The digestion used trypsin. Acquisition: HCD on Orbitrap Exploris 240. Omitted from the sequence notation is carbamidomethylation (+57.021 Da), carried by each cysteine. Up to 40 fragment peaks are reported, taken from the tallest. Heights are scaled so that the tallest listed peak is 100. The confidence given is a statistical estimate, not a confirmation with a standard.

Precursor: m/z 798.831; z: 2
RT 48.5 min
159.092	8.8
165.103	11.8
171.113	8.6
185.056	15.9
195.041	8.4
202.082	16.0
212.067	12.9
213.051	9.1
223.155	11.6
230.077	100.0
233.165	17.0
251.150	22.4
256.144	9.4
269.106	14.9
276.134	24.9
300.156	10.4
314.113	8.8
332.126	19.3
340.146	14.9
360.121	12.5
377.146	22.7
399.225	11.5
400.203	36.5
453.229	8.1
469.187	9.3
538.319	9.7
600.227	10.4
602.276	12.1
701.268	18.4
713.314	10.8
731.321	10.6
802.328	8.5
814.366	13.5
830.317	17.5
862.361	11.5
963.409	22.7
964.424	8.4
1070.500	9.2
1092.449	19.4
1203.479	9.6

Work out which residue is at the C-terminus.
Methionine, i.e. M.

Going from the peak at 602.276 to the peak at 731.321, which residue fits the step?
Between the peaks lies a gap of 129.045, matching glutamate (E), for which the residue mass is 129.043.

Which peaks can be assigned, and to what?
202.08 [a2] | 212.07 [b2-H2O] | 213.05 [b2-NH3] | 223.16 [int HI-CO] | 230.08 [b2] | 251.15 [int HI] | 269.11 [int MH] | 276.13 [int FQ] | 332.13 [int MEA] | 340.15 [int AMH] | 360.12 [b3-NH3] | 377.15 [b3] | 400.20 [y3] | 453.23 [int AMHI] | 469.19 [int EAMH] | 602.28 [y5] | 713.31 [y6-H2O] | 731.32 [y6] | 862.36 [y7] | 963.41 [y8] | 1092.45 [y9] | 1203.48 [y10-NH3]

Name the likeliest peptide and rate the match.
DNFQETMEAMHIM (confidence 99%)

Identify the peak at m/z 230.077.
The identity of the m/z 230.077 peak is b2: the first 2 residues (DN), charge 1+.

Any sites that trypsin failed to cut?
Zero missed sites.